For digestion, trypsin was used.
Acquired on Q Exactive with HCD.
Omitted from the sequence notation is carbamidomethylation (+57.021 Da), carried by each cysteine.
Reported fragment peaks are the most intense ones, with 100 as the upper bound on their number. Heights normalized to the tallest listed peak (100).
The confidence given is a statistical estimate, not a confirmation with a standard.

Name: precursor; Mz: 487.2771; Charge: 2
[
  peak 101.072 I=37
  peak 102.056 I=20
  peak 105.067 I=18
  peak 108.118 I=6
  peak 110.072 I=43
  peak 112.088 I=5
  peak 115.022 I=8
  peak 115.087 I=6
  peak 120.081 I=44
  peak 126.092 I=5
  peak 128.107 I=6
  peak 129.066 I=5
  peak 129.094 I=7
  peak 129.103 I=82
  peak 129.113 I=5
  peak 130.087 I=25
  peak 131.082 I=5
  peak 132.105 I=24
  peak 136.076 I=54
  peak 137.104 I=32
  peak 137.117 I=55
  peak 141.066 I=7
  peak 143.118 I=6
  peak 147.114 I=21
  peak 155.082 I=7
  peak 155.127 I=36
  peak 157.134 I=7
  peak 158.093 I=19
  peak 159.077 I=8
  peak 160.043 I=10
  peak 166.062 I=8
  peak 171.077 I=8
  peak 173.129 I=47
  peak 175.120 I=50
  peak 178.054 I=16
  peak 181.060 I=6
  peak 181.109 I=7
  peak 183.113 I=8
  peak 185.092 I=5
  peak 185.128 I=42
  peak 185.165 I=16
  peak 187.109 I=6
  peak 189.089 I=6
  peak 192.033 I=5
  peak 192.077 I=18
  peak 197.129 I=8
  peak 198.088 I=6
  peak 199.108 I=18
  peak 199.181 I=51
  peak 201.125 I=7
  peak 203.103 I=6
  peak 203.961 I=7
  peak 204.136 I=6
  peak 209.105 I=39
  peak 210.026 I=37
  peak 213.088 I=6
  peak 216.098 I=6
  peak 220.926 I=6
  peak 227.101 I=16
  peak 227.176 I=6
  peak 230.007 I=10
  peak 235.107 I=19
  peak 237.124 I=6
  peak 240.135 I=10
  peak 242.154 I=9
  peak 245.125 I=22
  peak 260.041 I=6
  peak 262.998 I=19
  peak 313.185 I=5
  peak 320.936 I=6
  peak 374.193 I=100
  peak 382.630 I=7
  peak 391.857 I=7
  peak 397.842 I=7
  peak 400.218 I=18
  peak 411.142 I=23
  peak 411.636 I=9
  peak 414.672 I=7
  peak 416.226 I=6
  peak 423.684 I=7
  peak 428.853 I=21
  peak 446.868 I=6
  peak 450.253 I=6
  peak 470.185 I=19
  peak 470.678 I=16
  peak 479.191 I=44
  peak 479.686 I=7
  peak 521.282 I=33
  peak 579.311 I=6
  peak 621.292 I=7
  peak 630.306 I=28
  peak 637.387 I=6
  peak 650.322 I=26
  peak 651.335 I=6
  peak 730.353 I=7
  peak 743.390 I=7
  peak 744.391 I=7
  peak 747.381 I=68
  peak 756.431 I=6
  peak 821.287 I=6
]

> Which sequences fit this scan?
ILPEAHQR(+10.01) (high, 99%)

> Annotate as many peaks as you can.
y1 at 185.128; y2 at 313.185; y4 at 521.282; y5 at 650.322; y6 at 747.381; y6++ at 374.193; b2 at 227.176; y6-NH3 at 730.353; a2 at 199.181; imm Q at 101.072; imm E at 102.056; imm H at 110.072

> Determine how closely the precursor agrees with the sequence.
The calculated value is m/z 487.2763, and the resulting error is +1.7 ppm.

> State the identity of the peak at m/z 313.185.
m/z 313.185 represents y2, namely the last 2 residues (QR), charge 1+.

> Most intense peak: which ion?
The peak at m/z 374.193 is y6++: the last 6 residues (PEAHQR), charge 2+.